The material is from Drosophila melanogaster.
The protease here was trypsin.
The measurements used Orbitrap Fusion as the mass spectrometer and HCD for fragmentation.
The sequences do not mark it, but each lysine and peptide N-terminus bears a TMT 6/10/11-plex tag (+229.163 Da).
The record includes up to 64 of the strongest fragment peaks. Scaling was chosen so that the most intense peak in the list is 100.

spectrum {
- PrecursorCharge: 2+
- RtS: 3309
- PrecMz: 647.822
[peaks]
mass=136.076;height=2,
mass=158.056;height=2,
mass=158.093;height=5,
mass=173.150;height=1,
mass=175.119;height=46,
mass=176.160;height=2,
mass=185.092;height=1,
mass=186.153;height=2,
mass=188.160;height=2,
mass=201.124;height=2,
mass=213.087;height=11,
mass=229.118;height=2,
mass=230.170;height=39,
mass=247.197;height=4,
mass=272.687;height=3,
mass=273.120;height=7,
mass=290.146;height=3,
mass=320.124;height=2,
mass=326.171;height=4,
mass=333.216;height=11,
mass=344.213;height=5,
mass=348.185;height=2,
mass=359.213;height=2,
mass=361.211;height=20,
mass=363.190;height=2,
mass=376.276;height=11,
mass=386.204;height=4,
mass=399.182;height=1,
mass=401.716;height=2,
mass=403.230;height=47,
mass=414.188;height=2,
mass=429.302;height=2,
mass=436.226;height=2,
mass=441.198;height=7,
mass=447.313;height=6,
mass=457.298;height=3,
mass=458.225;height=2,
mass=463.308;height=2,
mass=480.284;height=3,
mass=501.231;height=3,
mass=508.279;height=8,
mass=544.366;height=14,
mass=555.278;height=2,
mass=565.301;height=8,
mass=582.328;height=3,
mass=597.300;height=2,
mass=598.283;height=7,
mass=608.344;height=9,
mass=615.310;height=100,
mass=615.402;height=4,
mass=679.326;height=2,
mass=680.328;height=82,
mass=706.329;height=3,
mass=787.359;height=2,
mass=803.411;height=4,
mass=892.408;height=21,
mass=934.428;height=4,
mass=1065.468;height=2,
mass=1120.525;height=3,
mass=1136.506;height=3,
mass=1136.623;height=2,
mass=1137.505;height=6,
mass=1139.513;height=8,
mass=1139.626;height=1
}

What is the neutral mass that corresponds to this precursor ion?
1293.629 Da, found by subtracting 1.00728 from the m/z and multiplying the difference by 2.

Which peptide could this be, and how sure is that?
#1 MFGDPDLDR - 0.99

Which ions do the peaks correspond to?
y1-NH3 158.09; y1 175.12; int(DP-CO) 185.09; int(DL-CO) 201.12; int(DP) 213.09; int(DL) 229.12; whole tag 230.17; y2-NH3 273.12; y2 290.15; int(FGD) 320.12; int(PDL) 326.17; a1 333.22; b1 361.21; y3-NH3 386.20; y3 403.23; int(DPDL) 441.20; a2 480.28; y4-NH3 501.23; b2 508.28; b3 565.30; y5-H2O 597.30; y5-NH3 598.28; y5 615.31; b4 680.33; y7 787.36; b6 892.41; y8 934.43; b8 1120.53

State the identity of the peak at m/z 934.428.
Ion: y8. m/z: 934.428. Corresponds to the last 8 residues (FGDPDLDR), charge 1+.

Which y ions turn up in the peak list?
y1, y2, y3, y5, y7 and y8.

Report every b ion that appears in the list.
b1, b2, b3, b4, b6 and b8.